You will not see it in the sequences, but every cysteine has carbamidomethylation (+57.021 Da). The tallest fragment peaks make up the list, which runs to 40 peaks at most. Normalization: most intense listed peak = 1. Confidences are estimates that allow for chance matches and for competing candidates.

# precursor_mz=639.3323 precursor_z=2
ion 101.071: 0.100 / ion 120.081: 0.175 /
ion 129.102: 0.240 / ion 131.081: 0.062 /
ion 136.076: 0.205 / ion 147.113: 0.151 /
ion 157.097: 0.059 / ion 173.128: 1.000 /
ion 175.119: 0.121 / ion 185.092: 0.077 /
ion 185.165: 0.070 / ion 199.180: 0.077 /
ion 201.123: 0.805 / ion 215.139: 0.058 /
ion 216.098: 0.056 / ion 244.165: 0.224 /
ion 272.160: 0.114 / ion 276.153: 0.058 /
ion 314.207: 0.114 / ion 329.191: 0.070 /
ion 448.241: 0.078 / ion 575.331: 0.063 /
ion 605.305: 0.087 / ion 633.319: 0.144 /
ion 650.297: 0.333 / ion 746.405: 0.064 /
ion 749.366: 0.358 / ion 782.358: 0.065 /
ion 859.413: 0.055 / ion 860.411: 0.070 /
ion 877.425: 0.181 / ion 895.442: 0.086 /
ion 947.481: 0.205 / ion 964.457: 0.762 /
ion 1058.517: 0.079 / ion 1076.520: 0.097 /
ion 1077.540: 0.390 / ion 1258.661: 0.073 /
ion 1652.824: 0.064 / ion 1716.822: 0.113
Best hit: SLLSQVSDATEK, 0.99
PTMs: none
Precursor error: -0.8 ppm
Share of listed intensity explained: 65%
Backbone bonds with an ion: 8 of 11
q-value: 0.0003
Observed mass: 1276.650 Da
Residues the ladder does not order: S1-L2, S7-D8, A9-T10
Peak annotations:
imm Q: 101.071
y1-H2O: 129.102
y1: 147.113
a2: 173.128
b2: 201.123
int SQ: 216.098
y2: 276.153
b3: 314.207
y4: 448.241
y6: 650.297
y7: 749.366
y8-H2O: 859.413
y8: 877.425
y9: 964.457
y10: 1077.540

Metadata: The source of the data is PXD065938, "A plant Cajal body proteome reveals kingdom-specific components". This one is from Nicotiana benthamiana. Digestion protease: trypsin. Peaks come from MaxQuant's processed lists, in which most multiply charged fragments are given as 1+.